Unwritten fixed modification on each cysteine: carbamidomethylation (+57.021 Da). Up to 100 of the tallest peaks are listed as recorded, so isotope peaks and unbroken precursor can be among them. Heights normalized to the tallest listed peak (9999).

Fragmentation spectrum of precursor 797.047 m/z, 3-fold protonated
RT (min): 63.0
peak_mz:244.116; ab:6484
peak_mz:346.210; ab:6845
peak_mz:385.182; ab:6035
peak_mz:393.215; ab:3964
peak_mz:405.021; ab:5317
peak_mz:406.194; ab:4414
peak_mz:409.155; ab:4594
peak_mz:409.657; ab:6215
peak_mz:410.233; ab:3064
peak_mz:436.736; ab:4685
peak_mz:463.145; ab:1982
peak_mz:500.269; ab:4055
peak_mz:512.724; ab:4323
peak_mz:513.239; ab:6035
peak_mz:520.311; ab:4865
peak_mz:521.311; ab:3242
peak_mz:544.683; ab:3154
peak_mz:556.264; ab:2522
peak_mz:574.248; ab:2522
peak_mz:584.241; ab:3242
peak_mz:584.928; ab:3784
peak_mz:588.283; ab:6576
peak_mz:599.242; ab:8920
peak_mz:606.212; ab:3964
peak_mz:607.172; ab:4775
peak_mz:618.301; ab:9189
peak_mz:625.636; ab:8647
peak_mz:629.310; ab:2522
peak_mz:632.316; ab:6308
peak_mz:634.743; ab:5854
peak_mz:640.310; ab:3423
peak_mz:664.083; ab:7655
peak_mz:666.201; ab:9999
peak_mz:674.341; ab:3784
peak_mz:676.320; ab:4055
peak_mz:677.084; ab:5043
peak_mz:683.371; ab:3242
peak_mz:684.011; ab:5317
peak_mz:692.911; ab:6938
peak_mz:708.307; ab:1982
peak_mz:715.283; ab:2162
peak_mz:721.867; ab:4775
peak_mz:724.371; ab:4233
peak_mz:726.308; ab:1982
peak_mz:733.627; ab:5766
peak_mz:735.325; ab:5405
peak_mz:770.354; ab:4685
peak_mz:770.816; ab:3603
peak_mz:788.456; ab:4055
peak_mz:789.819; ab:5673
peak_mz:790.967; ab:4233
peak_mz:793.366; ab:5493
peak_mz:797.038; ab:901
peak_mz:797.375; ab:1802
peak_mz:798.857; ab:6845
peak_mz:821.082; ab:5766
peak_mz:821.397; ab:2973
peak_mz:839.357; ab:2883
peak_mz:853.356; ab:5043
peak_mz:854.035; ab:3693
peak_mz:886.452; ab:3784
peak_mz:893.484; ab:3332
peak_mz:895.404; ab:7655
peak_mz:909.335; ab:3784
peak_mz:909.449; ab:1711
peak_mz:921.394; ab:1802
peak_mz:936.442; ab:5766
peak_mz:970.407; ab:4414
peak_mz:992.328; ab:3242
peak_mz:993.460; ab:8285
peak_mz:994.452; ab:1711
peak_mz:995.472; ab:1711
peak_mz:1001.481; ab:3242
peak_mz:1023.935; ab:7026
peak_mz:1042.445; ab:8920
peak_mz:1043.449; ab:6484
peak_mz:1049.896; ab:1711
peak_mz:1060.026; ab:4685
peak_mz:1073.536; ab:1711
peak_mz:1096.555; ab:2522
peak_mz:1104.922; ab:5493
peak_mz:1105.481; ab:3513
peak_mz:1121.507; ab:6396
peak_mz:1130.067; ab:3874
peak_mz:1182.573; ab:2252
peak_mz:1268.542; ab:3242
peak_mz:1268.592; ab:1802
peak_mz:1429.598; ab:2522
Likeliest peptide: HIIM(ox)EEGSEILQGDEGDPYLK, 0.90
Explained intensity: 21%
Backbone bonds with an ion: 8 of 20
Order not fixed by the main ion series: H1-E5, G7-E9, E15-D17, P18-K21
Peak annotations:
* 520.31 = y(4)
* 821.40 = y(7)
* 936.44 = y(8)
* 993.46 = y(9)
* 1121.51 = y(10)
* 674.34 = y(12)++
* 640.31 = b(5)
* 385.18 = b(6)++
* 1042.45 = b(9)
* 618.30 = y(5)-NH3
* 895.40 = b(8)-H2O
* 512.72 = b(9)-H2O++
* 797.04 = p+++
* 521.31 = y(4) 13C
* 797.38 = p+++ 13C
* 1043.45 = b(9) 13C

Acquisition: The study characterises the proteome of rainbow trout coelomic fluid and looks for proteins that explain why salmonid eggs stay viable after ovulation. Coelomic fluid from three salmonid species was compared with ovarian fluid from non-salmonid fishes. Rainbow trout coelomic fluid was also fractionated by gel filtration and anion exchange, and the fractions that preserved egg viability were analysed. The protease here was trypsin. Acquired on timsTOF Pro.